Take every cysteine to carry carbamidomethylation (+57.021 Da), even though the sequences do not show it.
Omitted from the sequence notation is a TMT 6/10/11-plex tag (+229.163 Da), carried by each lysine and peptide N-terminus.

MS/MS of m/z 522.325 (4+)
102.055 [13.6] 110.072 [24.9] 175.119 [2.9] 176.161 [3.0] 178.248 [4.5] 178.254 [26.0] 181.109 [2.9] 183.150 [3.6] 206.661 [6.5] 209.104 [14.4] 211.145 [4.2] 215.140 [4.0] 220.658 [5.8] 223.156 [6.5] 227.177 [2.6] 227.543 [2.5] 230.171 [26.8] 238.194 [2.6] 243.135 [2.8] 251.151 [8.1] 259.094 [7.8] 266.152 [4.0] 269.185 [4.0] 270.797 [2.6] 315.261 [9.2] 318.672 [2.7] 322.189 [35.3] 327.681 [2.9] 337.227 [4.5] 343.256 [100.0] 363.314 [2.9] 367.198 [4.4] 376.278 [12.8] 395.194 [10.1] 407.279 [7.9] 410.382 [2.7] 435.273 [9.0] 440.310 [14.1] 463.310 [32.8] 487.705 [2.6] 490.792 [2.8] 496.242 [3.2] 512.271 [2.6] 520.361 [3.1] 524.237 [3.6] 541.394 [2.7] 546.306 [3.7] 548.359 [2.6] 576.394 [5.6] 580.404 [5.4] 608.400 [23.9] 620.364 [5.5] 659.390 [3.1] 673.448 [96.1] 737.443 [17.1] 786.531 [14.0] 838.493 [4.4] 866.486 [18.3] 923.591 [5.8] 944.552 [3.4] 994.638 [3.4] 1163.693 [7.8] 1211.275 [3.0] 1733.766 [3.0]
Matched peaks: 376.278 = y1; 463.310 = y2; 576.394 = y3; 673.448 = y4; 337.227 = y4++; 786.531 = y5; 923.591 = y6; 994.638 = y7; 343.256 = b1; 440.310 = b2; 608.400 = b4; 737.443 = b5; 866.486 = b6; 1163.693 = b9; 223.156 = y2-H2O++; 315.261 = a1; 580.404 = a4; 838.493 = a6; 181.109 = internal AH-CO; 183.150 = internal LP-CO; 209.104 = internal AH; 211.145 = internal LP; 215.140 = internal EI-CO; 227.177 = internal II; 243.135 = internal EI; 251.151 = internal HL; 259.094 = internal EE; 266.152 = internal PPA; 322.189 = internal IAH; 395.194 = internal PPAE; 435.273 = internal IIAH; 524.237 = internal PPAEE; 102.055 = immonium E; 110.072 = immonium H; 230.171 = whole tag
First choice: LPPAEEIIAHLPLSK
Confidence in the match: 99%
Calculated monoisotopic mass: 2085.2604 Da
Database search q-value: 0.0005
Source protein: Phospho-2-dehydro-3-deoxyheptonate aldolase (Dhaf_2517, B8FUD1)
Protein positions: 9-23
Taxon: Desulfitobacterium hafniense
Neutral mass: 2085.271 Da
Residues the ladder does not order: P3-A4

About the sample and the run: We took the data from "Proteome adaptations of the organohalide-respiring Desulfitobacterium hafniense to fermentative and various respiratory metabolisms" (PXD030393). Sample: Desulfitobacterium hafniense DCB-2. The sample: strain: DCB-2; material: cells; extract: OFF-Gel peptide fraction; fraction: 05. Digestion protease: trypsin. Fragmentation was carried out by HCD, with Orbitrap Fusion Lumos as the instrument.